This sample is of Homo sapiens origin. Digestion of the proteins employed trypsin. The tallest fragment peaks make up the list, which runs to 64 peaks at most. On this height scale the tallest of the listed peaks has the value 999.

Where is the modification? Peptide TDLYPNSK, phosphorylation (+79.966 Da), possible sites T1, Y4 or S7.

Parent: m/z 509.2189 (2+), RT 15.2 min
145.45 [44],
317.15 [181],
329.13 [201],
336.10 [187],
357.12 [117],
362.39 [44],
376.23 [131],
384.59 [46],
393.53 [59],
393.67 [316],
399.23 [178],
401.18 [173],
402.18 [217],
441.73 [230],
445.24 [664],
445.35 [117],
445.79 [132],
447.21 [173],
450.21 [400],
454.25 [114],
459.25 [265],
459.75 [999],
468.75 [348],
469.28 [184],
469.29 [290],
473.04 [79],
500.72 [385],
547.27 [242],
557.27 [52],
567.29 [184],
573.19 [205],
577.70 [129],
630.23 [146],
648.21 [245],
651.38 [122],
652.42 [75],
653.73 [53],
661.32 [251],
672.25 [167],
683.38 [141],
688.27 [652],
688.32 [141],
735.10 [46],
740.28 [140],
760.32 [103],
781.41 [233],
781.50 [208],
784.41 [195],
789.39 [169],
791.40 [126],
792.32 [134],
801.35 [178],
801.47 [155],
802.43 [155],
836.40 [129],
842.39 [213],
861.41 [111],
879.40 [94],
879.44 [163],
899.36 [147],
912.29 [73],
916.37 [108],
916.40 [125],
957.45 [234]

Compatible with y6++ at 401.18, y5 at 688.27 and y6 at 801.35: Y4. Not compatible: T1. y4 at 445.24 and b4 at 573.19 can be explained by Y4 but not by S7. The site is Y4: TDLY(+79.97)PNSK.

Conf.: 99%
Labelled peaks: 445.24 -> y4; 688.27 -> y5; 573.19 -> b4; 801.35 -> y6; 401.18 -> y6++; 899.36 -> y7-NH3; 916.37 -> y7